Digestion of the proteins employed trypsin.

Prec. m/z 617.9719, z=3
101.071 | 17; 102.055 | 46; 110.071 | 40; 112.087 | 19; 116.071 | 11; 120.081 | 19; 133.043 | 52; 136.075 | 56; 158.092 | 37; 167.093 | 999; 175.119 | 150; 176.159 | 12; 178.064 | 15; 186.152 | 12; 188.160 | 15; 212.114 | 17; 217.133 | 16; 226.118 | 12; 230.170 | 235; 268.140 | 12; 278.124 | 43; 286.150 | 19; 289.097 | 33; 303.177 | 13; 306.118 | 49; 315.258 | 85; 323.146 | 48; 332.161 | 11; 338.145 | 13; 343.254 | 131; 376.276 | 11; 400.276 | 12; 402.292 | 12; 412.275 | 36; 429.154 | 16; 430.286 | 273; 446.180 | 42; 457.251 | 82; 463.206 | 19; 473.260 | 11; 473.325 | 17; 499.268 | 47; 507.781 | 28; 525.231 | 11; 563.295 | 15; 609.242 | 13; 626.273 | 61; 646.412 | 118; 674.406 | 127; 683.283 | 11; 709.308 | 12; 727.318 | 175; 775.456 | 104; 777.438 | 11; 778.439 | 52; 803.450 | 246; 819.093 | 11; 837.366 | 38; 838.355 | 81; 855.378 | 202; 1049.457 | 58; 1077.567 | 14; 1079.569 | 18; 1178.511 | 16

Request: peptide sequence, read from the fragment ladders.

Charge 3+ and m/z 617.9719 put the neutral mass of the precursor at 1850.894 Da.

We read the y series from the C-terminus, starting from water plus a proton (19.018):
y1 175.119: +156.101 = R
y2 303.177: +128.058 = Q
y3 463.206: +160.029 = C(+57.02)
y4 626.273: +163.067 = Y
y5 727.318: +101.045 = T
y6 855.378: +128.060 = Q
y7 1049.457: +194.079 = H(+57.02)
Subtract the last y ion from the whole peptide (MH+): 802.44 = a gap, left open

In the b series, reading runs from the N-terminus and begins at a proton (1.007):
b1 343.254: +342.247 = L/I with the terminal +229.16
b2 430.286: +87.032 = S
b4 674.406: +244.120 = tentatively F + P, or L/I + M, order unknown
b5 803.450: +129.044 = E

Putting the steps together: [TMT6plex]-LS<gap 244.120>EH[Carbamidomethyl]QTYC[Carbamidomethyl]QR. This is not a full sequence. Any L could be I.

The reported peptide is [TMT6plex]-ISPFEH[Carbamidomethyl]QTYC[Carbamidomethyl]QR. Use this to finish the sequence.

PF accounts for the 244.120 gap (calc. 244.121).
Whole peptide: calculated 1850.894 Da, measured 1850.894.

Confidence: very likely
Peaks accounted for: 175.119 = y1; 303.177 = y2; 463.206 = y3; 626.273 = y4; 727.318 = y5; 855.378 = y6; 1049.457 = y7; 525.231 = y7^2+; 343.254 = b1; 430.286 = b2; 674.406 = b4; 803.450 = b5; 499.268 = b6^2+; 563.295 = b7^2+; 158.092 = y1-NH3; 286.150 = y2-NH3; 446.180 = y3-NH3; 609.242 = y4-NH3; 709.308 = y5-H2O; 837.366 = y6-H2O; 838.355 = y6-NH3; 412.275 = b2-H2O; 315.258 = a1; 402.292 = a2; 646.412 = a4; 775.456 = a5; 289.097 = internal-C[Carbamidomethyl]Q; 323.146 = internal-H[Carbamidomethyl]Q; 332.161 = internal-SPF; 101.071 = imm Q; 102.055 = imm E; 110.071 = imm H; 112.087 = imm R-NH3; 120.081 = imm F; 133.043 = imm C(cam); 136.075 = imm Y; 230.170 = tag ion